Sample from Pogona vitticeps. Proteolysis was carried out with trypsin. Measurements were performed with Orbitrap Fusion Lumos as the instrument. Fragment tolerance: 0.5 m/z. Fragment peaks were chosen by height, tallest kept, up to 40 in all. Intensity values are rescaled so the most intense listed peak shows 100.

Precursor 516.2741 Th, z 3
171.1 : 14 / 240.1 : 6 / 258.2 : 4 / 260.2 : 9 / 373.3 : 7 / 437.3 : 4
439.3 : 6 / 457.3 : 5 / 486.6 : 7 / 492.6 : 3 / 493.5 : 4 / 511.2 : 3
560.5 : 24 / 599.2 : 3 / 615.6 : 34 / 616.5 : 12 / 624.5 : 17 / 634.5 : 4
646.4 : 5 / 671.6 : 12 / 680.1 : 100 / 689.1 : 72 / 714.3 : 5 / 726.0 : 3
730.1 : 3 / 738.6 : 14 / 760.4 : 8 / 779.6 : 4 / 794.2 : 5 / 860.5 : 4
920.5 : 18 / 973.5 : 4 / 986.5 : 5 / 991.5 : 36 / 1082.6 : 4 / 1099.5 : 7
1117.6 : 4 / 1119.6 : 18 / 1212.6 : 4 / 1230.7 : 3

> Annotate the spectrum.
171.1: b2; 260.2: y2; 373.3: y3; 560.5: y9 2+; 624.5: y10 2+; 646.4: y5; 680.1: y11-H2O 2+; 689.1: y11 2+; 738.6: y12 2+; 760.4: y6; 920.5: y7; 991.5: y8; 1119.6: y9; 1230.7: y10-NH3

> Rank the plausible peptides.
AVEQKAC[+57.0215]NC[+57.0215]LLLK (prob. 0.99)

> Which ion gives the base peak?
Identity of m/z 680.1: y11-H2O 2+ - the last 11 residues (EQKACNCLLLK), charge 2+ after loss of water.

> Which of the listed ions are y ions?
y2, y3, y5, y6, y7, y8, y9, y10, y11 and y12.

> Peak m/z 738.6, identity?
That peak, m/z 738.6, is y12 2+: the last 12 residues (VEQKACNCLLLK), charge 2+.